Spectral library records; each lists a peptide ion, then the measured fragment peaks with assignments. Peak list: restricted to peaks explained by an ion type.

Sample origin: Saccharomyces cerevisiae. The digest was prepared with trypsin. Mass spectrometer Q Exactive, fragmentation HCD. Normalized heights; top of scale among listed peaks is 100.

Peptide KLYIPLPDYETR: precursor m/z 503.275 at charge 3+
136.075 24 immonium Y
175.118 20 y1+
276.166 11 y2+
387.236 31 b3-H2O+
390.678 27 y6++
490.338 7 a4+
518.332 78 b4+
568.270 36 y4+
615.386 37 b5+
683.297 47 y5+
728.465 10 b6+
780.348 100 y6+
Posterior probability: 0.99

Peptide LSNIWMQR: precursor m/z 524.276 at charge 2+
86.097 100 immonium L/I
87.056 18 immonium N
173.128 9 a2+
175.118 11 y1+
183.114 5 b2-H2O+
201.124 6 b2+
315.166 6 b3+
434.217 11 y3+
620.295 31 y4+
733.381 6 y5+
847.414 7 y6+
934.441 11 y7+
Posterior probability: 0.99

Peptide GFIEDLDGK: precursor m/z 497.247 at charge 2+
84.044 3 immonium E-H2O
84.081 4 immonium K-NH3
86.097 100 immonium L/I
102.055 5 immonium E
120.080 30 immonium F
129.102 14 y1-H2O+
147.112 4 y1+
177.101 45 a2+
204.133 13 y2+
205.097 16 b2+
215.138 13 int IE-CO
243.134 5 int IE
319.160 4 y3+
432.242 5 y4+
547.270 12 y5+
658.297 4 y6-H2O+
676.309 14 y6+
789.401 17 y7+
Posterior probability: 0.99

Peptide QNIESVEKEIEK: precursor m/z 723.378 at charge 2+
101.071 21 a1+
102.056 10 immonium E
129.103 27 y1-H2O+
130.086 19 y1-NH3+
147.113 42 y1+
225.099 29 b2-H2O+
226.082 25 b2-NH3+
243.109 60 b2+
243.133 9 int IE
258.145 29 y2-H2O+
276.155 27 y2+
338.181 12 b3-H2O+
339.165 37 b3-NH3+
356.193 23 b3+
389.239 19 y3+
467.225 12 b4-H2O+
468.209 15 b4-NH3+
481.262 8 y8++
500.271 17 y4-H2O+
518.281 17 y4+
520.260 5 b9-H2O++
545.786 5 y9++
554.256 5 b5-H2O+
602.323 6 y10++
646.378 20 y5+
650.831 5 y11-NH3++
653.327 6 b6-H2O+
659.346 9 y11++
714.373 87 precursor-H2O++
714.866 100 precursor-NH3++
775.420 35 y6+
782.372 9 b7-H2O+
874.484 20 y7+
943.517 5 y8-H2O+
961.520 52 y8+
1040.482 12 b9-NH3+
1057.525 6 b9+
1072.557 12 y9-H2O+
1090.565 52 y9+
1153.571 6 b10-NH3+
1203.645 26 y10+
1282.621 7 b11-NH3+
Posterior probability: 0.99